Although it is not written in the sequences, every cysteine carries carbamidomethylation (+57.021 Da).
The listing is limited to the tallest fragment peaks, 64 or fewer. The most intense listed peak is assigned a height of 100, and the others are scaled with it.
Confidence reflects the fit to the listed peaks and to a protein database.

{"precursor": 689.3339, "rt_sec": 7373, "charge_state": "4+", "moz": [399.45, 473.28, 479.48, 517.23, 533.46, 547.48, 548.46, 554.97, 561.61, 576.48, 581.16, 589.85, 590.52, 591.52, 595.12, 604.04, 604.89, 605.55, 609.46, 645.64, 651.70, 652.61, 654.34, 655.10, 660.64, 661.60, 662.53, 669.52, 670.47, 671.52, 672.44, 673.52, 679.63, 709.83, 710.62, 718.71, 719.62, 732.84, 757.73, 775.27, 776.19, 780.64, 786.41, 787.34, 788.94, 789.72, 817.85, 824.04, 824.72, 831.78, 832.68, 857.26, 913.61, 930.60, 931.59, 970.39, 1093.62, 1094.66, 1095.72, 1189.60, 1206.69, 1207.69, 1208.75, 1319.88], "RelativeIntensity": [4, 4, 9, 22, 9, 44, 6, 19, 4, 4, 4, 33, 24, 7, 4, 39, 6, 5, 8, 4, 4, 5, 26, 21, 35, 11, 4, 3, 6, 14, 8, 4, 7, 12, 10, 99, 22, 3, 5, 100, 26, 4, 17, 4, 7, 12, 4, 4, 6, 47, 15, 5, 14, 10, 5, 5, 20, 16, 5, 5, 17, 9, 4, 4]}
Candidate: VSVLCQENYLIQEGE[Methyl]EITCKDGR (confidence 0.30); else VSVLCQENYLIQEGEE[Methyl]ITCKDGR (confidence 0.30); else VSVLCQENYLIQEGEEITCKD[Methyl]GR (confidence 0.25); else VSVLCQENYLIQEGEEITCK[Methyl]DGR (confidence 0.05)
The site of the modification is ambiguous.
Protein match: Complement factor H (CFH, P08603)
Position in protein: 835-857
Fragment ions for the leading candidate:
- 561.61: y9++
- 589.85: y10++
- 654.34: y11++
- 718.71: y12++
- 479.48: y12+++
- 775.27: y13++
- 517.23: y13+++
- 831.78: y14++
- 554.97: y14+++
- 786.41: y19+++
- 399.45: b4
- 930.60: b8
- 1093.62: b9
- 547.48: b9++
- 1206.69: b10
- 604.04: b10++
- 660.64: b11++
- 788.94: b13++
- 669.52: b6-H2O
- 670.47: b6-NH3
- 1189.60: b10-NH3
- 931.59: b8 13C
- 1094.66: b9 13C
- 1207.69: b10 13C

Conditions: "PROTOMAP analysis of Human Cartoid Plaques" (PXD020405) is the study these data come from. Taxon: Homo sapiens. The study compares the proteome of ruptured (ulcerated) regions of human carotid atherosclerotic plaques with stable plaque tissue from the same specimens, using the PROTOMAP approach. Conditions of this sample: material: carotid atherosclerotic plaque tissue; clinical group: carotid atherosclerosis; method: SDS-PAGE in-gel tryptic digest, label-free LC-MS/MS; fraction: gel band 3. The digest was prepared with trypsin. Note that fragmentation was by CID. The fragment scans are low resolution (about ±0.5 m/z).